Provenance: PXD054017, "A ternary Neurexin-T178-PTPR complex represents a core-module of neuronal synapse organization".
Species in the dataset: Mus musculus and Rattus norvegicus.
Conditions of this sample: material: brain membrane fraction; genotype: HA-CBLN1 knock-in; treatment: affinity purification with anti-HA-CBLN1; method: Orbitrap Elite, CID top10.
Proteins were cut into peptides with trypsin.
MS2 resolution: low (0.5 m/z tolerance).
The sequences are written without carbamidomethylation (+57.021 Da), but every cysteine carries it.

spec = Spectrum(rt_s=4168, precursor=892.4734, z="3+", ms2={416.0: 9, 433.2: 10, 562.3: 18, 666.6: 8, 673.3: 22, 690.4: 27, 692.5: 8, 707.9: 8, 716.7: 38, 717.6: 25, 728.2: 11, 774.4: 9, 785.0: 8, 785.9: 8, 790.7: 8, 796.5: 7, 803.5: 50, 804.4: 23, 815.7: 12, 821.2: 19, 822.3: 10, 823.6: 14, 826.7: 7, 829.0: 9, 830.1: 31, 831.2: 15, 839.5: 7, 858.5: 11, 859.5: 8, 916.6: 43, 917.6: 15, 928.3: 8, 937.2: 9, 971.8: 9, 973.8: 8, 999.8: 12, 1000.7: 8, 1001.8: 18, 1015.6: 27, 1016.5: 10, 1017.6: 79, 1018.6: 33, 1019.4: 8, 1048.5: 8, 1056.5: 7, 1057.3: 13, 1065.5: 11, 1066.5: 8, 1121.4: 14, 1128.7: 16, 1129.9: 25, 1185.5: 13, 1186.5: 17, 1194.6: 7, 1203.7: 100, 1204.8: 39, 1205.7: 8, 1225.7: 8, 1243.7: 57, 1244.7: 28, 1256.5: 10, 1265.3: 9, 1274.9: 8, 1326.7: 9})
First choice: (fo)-FLEQQNKVLDTKWTLLQEQGTK (confidence 75%); alternatively another sequence or form (confidence 25%)
Neutral mass: 2674.398 Da
Annotation: [(433.2, "y4"), (562.3, "y5 +E"), (690.4, "y6 +Q"), (803.5, "y7 +L"), (1017.6, "y9 +TL"), (1203.7, "y10 +W"), (666.6, "y11^2+ +K"), (716.7, "y12^2+ +T"), (774.4, "y13^2+ +D"), (1001.8, "y17^2+"), (1129.9, "y19^2+ +QQ"), (1194.6, "y20^2+ +E"), (796.5, "y20^3+"), (1015.6, "b8"), (1128.7, "b9 +L"), (1243.7, "b10 +D"), (830.1, "b13^2+ +TKW"), (937.2, "b15^2+ +TL"), (1186.5, "b19^2+"), (1265.3, "b21^2+ +GT"), (1225.7, "b10-H2O"), (1326.7, "b11-H2O"), (928.3, "b15-H2O^2+"), (673.3, "b11^2+ or y6-NH3"), (916.6, "y8 or b7"), (804.4, "y7 isotope"), (1016.5, "b8 isotope"), (1018.6, "y9 isotope"), (1204.8, "y10 isotope"), (1244.7, "b10 isotope")]